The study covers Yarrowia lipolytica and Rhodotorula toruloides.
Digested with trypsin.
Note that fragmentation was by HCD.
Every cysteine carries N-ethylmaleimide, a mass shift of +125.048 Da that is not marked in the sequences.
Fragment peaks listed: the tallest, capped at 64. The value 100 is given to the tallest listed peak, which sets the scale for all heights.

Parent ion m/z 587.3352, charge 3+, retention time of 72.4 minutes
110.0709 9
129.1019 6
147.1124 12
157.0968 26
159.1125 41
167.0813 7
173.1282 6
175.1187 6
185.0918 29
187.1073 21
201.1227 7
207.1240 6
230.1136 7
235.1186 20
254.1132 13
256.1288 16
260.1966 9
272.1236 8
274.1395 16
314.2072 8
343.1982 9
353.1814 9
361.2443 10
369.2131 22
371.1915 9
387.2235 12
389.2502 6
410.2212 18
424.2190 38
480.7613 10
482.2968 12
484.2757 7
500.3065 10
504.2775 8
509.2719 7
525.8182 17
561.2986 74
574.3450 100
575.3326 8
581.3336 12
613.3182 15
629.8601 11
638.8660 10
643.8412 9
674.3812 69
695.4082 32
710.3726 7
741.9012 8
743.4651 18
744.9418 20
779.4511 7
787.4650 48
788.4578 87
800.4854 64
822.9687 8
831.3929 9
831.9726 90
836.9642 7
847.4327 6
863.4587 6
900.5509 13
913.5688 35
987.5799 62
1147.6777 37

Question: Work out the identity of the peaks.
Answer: 110.0709 imm. H | 129.1019 y1-H2O | 147.1124 y1 | 157.0968 a2 | 159.1125 internal-SV-CO | 167.0813 b2-H2O | 185.0918 b2 | 187.1073 internal-SV | 207.1240 internal-PH-CO | 235.1186 internal-PH | 254.1132 b3-H2O | 256.1288 internal-GPT | 260.1966 y2 | 272.1236 b3 | 274.1395 internal-SSV | 343.1982 a4 | 353.1814 b4-H2O | 361.2443 y3 | 369.2131 internal-LGPT | 371.1915 b4 | 387.2235 internal-SSVL | 424.2190 b8²⁺ | 480.7613 b9²⁺ | 484.2757 b5 | 509.2719 b10²⁺ | 525.8182 y10²⁺ | 574.3450 y11²⁺ | 581.3336 precursor-H2O³⁺ | 613.3182 b6 | 629.8601 y12-H2O²⁺ | 638.8660 y12²⁺ | 643.8412 b13²⁺ | 695.4082 y13²⁺ | 710.3726 b7 | 741.9012 b15-H2O²⁺ | 743.4651 y7 | 744.9418 y14²⁺ | 779.4511 y15-H2O²⁺ | 788.4578 y15²⁺ | 800.4854 y8 | 822.9687 y16-H2O²⁺ | 831.9726 y16²⁺ | 847.4327 b8 | 913.5688 y9 | 1147.6777 y11

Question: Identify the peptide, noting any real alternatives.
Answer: PSSVLEPHLGPTAITIK (very strong, 99%)